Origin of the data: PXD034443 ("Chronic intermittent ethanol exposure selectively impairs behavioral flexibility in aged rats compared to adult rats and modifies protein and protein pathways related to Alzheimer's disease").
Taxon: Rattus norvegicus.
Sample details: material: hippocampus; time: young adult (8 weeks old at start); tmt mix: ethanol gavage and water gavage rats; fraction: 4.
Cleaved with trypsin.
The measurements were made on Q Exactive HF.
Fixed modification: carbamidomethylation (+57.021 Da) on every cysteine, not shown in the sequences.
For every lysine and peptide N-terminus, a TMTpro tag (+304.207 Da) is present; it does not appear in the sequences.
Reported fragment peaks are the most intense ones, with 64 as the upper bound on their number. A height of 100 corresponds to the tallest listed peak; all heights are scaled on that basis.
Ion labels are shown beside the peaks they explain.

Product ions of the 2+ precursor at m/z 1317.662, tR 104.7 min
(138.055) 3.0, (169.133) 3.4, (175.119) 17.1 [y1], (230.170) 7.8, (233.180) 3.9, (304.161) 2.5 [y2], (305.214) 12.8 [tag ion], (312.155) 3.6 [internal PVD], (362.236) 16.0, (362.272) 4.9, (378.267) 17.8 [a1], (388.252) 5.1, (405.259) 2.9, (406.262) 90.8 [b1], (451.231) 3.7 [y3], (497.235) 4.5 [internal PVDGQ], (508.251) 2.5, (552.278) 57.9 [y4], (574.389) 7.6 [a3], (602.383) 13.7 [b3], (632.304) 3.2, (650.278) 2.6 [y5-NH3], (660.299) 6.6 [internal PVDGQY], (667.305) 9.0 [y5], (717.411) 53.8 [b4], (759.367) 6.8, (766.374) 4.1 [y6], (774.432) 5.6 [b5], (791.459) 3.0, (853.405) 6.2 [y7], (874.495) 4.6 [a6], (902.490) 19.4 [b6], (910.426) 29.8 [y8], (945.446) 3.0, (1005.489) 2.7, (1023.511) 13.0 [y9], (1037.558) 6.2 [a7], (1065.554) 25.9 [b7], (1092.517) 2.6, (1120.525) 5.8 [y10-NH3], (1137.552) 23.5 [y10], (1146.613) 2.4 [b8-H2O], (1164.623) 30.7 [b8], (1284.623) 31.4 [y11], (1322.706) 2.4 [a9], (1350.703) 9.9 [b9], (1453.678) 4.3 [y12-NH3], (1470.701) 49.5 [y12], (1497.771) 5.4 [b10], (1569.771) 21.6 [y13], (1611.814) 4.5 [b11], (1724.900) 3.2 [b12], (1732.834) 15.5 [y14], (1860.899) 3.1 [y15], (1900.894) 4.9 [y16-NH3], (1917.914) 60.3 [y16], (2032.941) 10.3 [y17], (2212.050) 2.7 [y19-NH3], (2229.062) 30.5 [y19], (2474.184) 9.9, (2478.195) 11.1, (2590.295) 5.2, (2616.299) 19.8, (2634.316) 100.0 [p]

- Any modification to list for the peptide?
  No modification to report.

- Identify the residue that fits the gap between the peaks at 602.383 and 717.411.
  A residue mass of 115.027, that of aspartate (D), matches the observed gap of 115.028.

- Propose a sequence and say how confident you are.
    TPVDGQYVWFNIGSVDTFER (confidence 99%)

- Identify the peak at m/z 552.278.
  You are looking at y4 at m/z 552.278, which corresponds to the last 4 residues (TFER), charge 1+.

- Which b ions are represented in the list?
  b1, b3, b4, b5, b6, b7, b8, b9, b10, b11 and b12.

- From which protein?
  AFG3 like matrix AAA peptidase subunit 2 (Afg3l2, F1LN92), residues 204 to 223.

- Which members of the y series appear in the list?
  y1, y2, y3, y4, y5, y6, y7, y8, y9, y10, y11, y12, y13, y14, y15, y16, y17 and y19.